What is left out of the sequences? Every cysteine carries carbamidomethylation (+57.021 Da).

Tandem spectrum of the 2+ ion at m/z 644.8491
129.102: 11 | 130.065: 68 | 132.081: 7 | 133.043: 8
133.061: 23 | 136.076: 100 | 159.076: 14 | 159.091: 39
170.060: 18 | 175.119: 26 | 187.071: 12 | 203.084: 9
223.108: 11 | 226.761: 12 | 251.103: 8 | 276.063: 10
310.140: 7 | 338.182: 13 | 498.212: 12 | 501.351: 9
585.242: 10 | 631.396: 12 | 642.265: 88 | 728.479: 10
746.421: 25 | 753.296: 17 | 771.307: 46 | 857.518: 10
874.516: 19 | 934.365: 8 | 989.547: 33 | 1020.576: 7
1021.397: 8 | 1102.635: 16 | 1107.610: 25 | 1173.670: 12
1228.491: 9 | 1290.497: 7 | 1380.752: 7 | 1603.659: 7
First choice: DALDKDLMLVR
Estimated probability: 99%
Modified residues: none; Chemical formula: C55H97N15O18S; Intensity explained: 21%; Bond coverage: 7 of 10; Measured neutral mass: 1287.684 Da; Termini: one end was not made by the enzyme; Order not shown by the fragments: L7-V10
Peak annotations:
- 159.08: a2
- 175.12: y1
- 187.07: b2
- 631.40: y5
- 746.42: y6
- 874.52: y7
- 989.55: y8
- 1102.64: y9
- 1173.67: y10

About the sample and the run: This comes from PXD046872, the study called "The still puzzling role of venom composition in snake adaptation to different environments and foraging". Pooled venom per species (30 µg) reduced, alkylated, FASP trypsin digestion, StageTip C18 desalting; 100 ng injected in triplicate on PepMap Neo C18 nanoLC, Orbitrap Exploris 480, positive DDA top-20 HCD. Recorded for this sample: material: venom (pooled per species); extract: in-solution tryptic digest (FASP); setting: wild-caught, Amazon rainforest. Protease: trypsin. For these measurements the instrument was Orbitrap Exploris 480.